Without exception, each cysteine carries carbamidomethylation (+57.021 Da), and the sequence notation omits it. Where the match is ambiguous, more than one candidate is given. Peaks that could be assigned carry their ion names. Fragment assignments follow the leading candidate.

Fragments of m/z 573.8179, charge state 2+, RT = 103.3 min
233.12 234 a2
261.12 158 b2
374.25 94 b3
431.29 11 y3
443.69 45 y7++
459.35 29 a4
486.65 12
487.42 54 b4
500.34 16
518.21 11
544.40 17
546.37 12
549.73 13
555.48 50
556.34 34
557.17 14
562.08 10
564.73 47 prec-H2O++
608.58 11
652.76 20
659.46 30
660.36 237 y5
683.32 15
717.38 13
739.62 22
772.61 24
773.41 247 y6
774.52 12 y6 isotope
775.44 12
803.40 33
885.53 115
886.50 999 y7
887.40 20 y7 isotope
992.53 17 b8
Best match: FILINDFEK[Label:13C(6)15N(2)]
How sure: 99%
Modifications: a heavy SILAC label on K9
Chemical formula: C49[13C]6H83N9[15N]2O15
Intensity explained: 82%
Bond coverage: 5 of 8
Source protein: Ribitol-5-phosphate cytidylyltransferase 1 (tarI1, Q99WW8)
Residues: 40-48
Taxon: Staphylococcus aureus
Observed mass: 1145.621 Da

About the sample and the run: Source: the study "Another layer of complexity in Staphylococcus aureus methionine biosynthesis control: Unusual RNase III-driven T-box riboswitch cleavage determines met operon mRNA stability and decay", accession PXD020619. Species sampled: Staphylococcus aureus subsp. aureus str. Newman. Proteins were cut into peptides with trypsin. The technique used to fragment the peptides was CID. Fragments were measured at unit resolution, so match them within 0.5 m/z.